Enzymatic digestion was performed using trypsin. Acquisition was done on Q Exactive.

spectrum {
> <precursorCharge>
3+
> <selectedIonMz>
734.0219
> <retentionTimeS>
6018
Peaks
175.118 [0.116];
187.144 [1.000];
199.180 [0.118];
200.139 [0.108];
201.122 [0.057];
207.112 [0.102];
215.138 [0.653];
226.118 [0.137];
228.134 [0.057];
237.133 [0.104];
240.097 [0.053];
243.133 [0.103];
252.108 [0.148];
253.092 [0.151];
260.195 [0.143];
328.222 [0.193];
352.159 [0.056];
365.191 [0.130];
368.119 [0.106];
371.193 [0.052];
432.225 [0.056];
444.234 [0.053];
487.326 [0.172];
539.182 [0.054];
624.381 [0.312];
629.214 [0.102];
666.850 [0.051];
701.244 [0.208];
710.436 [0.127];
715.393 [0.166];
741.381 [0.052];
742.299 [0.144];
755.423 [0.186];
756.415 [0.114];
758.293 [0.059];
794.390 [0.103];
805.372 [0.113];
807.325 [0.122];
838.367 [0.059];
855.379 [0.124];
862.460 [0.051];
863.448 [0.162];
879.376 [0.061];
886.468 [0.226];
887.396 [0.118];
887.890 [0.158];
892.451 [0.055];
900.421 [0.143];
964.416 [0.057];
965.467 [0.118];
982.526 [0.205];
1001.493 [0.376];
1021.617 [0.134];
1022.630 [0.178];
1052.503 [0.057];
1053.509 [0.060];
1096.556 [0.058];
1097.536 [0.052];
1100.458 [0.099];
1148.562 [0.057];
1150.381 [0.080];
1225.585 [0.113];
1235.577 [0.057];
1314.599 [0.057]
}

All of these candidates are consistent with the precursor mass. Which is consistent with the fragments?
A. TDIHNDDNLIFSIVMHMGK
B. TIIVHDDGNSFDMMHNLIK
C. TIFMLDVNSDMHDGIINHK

B

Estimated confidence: 0.99
Fragment matches: y3^2 (187.144), int. NL-CO (200.139), b2 (215.138), int. NL (228.134), int. VH (237.133), int. HN (252.108), int. HD (253.092), y2 (260.195), b3 (328.222), int. VHD (352.159), int. HNL (365.191), int. HDD (368.119), y4 (487.326), y5 (624.381), y6 (755.423), b7 (794.390), y7 (886.468), y15^2 (887.396), y15^2 isotope (887.890), b9 (965.467), y8 (1001.493), b10 (1052.503), b10 isotope (1053.509), y9 (1148.562), y10 (1235.577), b12 (1314.599)